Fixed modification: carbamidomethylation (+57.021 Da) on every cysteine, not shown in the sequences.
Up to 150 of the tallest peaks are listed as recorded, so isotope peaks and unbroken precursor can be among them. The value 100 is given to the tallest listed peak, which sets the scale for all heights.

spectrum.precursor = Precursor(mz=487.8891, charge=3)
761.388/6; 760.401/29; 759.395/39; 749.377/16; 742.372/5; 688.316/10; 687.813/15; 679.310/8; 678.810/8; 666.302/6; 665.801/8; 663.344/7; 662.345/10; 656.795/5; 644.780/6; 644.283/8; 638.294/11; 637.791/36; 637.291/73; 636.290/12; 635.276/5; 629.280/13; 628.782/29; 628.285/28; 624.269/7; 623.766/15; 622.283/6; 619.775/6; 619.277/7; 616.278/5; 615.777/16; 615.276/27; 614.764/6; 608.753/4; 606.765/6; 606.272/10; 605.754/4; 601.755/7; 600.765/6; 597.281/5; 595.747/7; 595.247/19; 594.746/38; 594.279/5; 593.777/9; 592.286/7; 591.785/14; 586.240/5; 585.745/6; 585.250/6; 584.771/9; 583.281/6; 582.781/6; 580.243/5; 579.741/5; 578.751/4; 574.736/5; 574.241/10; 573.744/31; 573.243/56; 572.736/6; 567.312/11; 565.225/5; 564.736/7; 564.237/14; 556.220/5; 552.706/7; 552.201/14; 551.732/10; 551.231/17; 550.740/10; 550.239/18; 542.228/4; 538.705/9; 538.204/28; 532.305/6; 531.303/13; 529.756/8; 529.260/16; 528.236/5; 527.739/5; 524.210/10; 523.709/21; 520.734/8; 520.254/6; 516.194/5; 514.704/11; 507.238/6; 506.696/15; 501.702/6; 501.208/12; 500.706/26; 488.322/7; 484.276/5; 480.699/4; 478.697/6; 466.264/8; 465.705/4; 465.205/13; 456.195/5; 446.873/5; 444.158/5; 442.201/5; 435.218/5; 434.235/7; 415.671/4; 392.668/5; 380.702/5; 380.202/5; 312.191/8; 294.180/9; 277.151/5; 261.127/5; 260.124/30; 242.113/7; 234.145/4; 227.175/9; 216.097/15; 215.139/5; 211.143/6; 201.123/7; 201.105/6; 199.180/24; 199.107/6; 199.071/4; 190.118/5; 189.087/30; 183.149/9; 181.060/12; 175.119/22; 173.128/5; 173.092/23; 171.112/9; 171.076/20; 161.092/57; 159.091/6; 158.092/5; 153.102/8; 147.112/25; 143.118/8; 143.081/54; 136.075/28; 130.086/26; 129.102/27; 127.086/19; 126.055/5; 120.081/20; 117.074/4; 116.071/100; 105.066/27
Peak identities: no assignments
Shortlist: not identified
Precursor neutral mass: 1460.645 Da

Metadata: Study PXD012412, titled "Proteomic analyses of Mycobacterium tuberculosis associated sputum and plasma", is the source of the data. Species in the dataset: Mycobacterium tuberculosis and Homo sapiens. Proteolysis: trypsin. Data were collected with HCD fragmentation on Q Exactive.